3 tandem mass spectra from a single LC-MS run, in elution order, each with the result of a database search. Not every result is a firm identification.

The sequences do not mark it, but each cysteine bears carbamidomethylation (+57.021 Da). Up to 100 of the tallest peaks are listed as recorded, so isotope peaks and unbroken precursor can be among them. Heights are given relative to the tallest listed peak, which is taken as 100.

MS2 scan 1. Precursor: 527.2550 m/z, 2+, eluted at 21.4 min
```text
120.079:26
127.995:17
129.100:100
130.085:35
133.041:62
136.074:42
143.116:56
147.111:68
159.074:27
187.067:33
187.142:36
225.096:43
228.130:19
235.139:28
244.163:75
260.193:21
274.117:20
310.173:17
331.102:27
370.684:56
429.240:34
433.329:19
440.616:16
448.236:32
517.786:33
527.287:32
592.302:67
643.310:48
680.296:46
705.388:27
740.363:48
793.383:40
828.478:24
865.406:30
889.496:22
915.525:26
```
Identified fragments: 147.11 = y(1)+ +K, 244.16 = y(2)+ +P, 429.24 = y(5)+ +GGA, 592.30 = y(6)+ +Y, 705.39 = y(7)+ +I, 865.41 = y(8)+ +C, 129.10 = y(1)-H2O+, 130.09 = y(1)-NH3+, 331.10 = b(3)-H2O+, 133.04 = C(cam) immonium, 136.07 = Y immonium
Proposed peptide: STCIYGGAPK [probable, 95%]

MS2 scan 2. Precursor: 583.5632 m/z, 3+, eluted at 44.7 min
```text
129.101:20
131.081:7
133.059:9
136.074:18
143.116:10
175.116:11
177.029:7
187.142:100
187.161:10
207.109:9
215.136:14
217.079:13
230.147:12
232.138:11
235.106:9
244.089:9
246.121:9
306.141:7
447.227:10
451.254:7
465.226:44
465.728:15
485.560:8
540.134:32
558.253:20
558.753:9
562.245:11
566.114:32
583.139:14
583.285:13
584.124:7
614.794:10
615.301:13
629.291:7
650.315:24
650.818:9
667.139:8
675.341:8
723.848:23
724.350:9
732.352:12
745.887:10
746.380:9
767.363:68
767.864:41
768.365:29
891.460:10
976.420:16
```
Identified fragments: -
Proposed peptide: unknown

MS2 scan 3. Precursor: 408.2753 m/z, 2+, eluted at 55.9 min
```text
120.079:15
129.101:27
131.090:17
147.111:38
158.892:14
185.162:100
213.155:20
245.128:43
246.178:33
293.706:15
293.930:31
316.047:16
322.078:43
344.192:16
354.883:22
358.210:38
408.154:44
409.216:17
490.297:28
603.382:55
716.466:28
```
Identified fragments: 147.11 = y(1)+ +K, 246.18 = y(2)+ +V, 490.30 = y(4)+ +ML, 603.38 = y(5)+ +I, 716.47 = y(6)+ +I, 213.16 = b(2)+ +VI, 129.10 = y(1)-H2O+, 185.16 = a(2)+, 245.13 = IM internal, 358.21 = IIM internal
Proposed peptide: VIIMLVK [probable, 95%]

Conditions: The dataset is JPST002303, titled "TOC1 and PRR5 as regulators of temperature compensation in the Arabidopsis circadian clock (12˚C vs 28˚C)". Taxon: Arabidopsis thaliana. Enzyme used for proteolysis: trypsin. MS/MS on Orbitrap Exploris 480, fragmentation by HCD.